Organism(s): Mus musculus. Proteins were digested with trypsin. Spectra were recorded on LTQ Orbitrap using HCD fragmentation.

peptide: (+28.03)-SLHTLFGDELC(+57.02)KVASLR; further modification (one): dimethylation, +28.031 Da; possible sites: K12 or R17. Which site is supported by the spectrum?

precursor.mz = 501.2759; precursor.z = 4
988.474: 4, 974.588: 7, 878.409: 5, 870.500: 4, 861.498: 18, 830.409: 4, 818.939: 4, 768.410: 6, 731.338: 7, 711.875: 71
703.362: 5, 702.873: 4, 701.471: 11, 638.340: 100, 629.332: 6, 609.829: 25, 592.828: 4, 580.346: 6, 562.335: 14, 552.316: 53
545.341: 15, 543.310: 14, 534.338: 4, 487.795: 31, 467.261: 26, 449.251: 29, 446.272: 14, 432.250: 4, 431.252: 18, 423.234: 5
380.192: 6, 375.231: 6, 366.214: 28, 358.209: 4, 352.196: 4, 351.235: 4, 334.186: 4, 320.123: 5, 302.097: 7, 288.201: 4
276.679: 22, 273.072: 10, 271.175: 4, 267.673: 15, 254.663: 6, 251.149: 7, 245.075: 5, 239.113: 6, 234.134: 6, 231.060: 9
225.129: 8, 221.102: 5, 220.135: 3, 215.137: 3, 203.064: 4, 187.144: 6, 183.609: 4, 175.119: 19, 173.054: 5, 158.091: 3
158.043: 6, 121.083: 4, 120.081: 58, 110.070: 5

The modification sits at K12, so the peptide is (+28.03)-SLHTLFGDELC(+57.02)K(+28.03)VASLR. Compatible with y1 at 175.119, y4 at 446.272 and y5 at 545.341: K12. Not compatible: R17.

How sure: high
Ions assigned:
- 110.07: Imm-H
- 120.08: Imm-F
- 121.08: Imm-F isotope
- 158.09: y1-NH3
- 173.05: internal GD
- 175.12: y1
- 183.61: b3 2+
- 221.10: internal HT-H2O
- 225.13: b4-H2O 2+
- 234.13: b4 2+
- 239.11: internal HT
- 245.08: internal DE
- 251.15: internal LH
- 271.18: y2-NH3
- 288.20: y2
- 302.10: internal GDE
- 320.12: internal FGD
- 334.19: internal LHT-H2O
- 351.24: y6 2+
- 352.20: internal LHT
- 358.21: y3-NH3
- 366.21: b3
- 375.23: y3
- 431.25: y7 2+
- 446.27: y4
- 449.25: b4-H2O
- 467.26: b4
- 487.80: y8 2+
- 543.31: y9-H2O 2+
- 545.34: y5
- 552.32: y9 2+
- 562.34: b5-H2O
- 580.35: b5
- 609.83: y10 2+
- 629.33: y11-H2O 2+
- 638.34: y11 2+
- 701.47: y6
- 702.87: y12-H2O 2+
- 703.36: y12-NH3 2+
- 711.88: y12 2+
- 768.41: y13 2+
- 818.94: y14 2+
- 861.50: y7
- 974.59: y8